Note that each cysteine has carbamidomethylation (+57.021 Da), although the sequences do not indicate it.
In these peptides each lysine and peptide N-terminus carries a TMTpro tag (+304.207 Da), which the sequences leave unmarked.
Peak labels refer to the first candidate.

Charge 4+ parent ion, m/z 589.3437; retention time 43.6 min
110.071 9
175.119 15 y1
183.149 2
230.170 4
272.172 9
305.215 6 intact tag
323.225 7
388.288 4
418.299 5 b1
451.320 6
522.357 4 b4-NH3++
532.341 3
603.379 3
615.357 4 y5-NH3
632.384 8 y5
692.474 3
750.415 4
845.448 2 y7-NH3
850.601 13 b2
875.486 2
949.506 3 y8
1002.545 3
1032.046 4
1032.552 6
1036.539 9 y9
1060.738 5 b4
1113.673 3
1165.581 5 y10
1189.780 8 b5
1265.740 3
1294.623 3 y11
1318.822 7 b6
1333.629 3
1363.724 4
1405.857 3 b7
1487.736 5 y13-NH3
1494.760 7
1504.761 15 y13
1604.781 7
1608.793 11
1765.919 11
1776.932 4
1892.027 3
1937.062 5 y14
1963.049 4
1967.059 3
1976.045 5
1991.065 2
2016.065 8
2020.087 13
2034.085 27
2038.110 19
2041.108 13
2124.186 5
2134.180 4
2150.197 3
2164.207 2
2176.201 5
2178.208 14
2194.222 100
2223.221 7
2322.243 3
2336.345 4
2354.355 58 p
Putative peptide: LKPLEESSTETSLRR
Posterior probability: 99%
Modifications: only the fixed ones
Elemental formula: C89[13C]14H178N24[15N]4O33
Calculated mass: 2353.3462 Da
Error: -0.2 ppm
Intensity explained: 33%
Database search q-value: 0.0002
Organism: Rattus norvegicus

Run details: Organism of origin: Rattus norvegicus. Sample conditions: material: hippocampus; time: aged (70 weeks old at start); tmt mix: ethanol gavage and water gavage rats; fraction: 9. Digestion of the proteins employed trypsin. Data acquired on Q Exactive HF.